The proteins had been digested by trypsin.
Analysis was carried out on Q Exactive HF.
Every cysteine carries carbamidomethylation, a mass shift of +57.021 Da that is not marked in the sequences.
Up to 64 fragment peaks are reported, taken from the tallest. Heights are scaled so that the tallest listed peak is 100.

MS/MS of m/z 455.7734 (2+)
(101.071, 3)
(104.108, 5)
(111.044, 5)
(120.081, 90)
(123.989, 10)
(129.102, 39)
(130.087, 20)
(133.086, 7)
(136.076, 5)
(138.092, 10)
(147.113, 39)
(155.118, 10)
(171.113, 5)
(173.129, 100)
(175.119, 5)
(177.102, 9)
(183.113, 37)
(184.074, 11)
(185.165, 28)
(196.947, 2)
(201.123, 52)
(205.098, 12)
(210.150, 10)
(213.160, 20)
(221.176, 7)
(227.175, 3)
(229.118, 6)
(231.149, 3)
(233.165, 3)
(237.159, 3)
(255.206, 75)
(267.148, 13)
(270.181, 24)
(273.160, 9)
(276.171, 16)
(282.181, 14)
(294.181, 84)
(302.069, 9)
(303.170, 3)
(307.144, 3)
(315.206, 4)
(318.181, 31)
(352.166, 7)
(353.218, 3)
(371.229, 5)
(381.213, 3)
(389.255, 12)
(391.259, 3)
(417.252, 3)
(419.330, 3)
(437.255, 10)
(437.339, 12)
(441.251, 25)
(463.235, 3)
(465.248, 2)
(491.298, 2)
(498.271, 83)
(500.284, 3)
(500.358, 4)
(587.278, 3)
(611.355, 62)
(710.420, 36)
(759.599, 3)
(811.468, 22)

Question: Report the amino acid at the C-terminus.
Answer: Lysine, i.e. K.

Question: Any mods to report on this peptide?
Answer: No, none to report.

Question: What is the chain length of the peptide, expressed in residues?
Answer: 8 residues in total.

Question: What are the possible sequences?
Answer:
  VTVIGFFK (prob. 0.99)

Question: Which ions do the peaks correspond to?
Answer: 120.081 = imm. F; 129.102 = y1-H2O; 130.087 = y1-NH3; 147.113 = y1; 171.113 = internal-IG; 173.129 = a2; 177.102 = internal-GF-CO; 183.113 = b2-H2O; 185.165 = internal-VI-CO; 201.123 = b2; 205.098 = internal-GF; 213.160 = internal-VI; 270.181 = internal-VIG; 276.171 = y2-H2O; 282.181 = b3-H2O; 294.181 = y2; 318.181 = internal-IGF; 352.166 = internal-GFF; 371.229 = internal-TVIG; 417.252 = internal-VIGF; 441.251 = y3; 465.248 = internal-IGFF; 498.271 = y4; 611.355 = y5; 710.420 = y6; 811.468 = y7

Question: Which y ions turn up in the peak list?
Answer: y1, y2, y3, y4, y5, y6 and y7.

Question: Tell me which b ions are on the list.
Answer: b2.

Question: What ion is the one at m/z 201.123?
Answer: You are looking at b2 at m/z 201.123, which corresponds to the first 2 residues (VT), charge 1+.